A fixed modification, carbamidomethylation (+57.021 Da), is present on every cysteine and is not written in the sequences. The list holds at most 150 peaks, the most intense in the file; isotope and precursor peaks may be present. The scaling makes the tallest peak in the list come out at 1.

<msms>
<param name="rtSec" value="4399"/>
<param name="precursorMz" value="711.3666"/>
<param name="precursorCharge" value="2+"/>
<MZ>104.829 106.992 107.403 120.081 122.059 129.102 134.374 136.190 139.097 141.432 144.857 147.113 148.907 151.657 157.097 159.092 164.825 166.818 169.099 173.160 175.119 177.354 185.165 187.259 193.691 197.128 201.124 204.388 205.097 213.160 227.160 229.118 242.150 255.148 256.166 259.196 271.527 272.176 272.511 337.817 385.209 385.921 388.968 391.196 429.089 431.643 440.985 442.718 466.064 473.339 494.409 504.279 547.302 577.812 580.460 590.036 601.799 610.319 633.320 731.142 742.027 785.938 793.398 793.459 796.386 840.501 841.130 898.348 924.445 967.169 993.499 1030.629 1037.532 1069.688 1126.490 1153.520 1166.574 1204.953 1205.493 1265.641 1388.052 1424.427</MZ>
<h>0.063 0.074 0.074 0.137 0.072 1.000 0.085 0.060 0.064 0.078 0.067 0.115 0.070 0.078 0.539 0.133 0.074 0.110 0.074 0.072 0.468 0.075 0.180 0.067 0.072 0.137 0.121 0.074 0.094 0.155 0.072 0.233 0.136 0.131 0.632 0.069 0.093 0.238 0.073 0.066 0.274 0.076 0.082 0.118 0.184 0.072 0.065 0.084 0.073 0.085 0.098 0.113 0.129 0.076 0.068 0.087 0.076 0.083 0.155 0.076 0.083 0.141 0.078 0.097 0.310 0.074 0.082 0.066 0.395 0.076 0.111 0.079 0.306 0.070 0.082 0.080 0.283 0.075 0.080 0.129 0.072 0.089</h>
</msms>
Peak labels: y1 (175.12) | y3 (391.20) | y4 (504.28) | y5 (633.32) | y6 (796.39) | y7 (924.45) | y8 (1037.53) | y9 (1166.57) | y10 (1265.64) | b1 (157.10) | b2 (256.17) | b3 (385.21) | a1 (129.10) | int VE-CO (201.12) | int VE (229.12) | int IQ (242.15)
Hits:
  [Carbamyl]-LVEIQYELTDR: 99%
PTMs: carbamylation on the N-terminus | Cleavages seen: 9 of 10 | Observed mass: 1420.719 Da

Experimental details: The sample originates from Homo sapiens. Proteins were subjected to digestion with trypsin. Fragmented using HCD.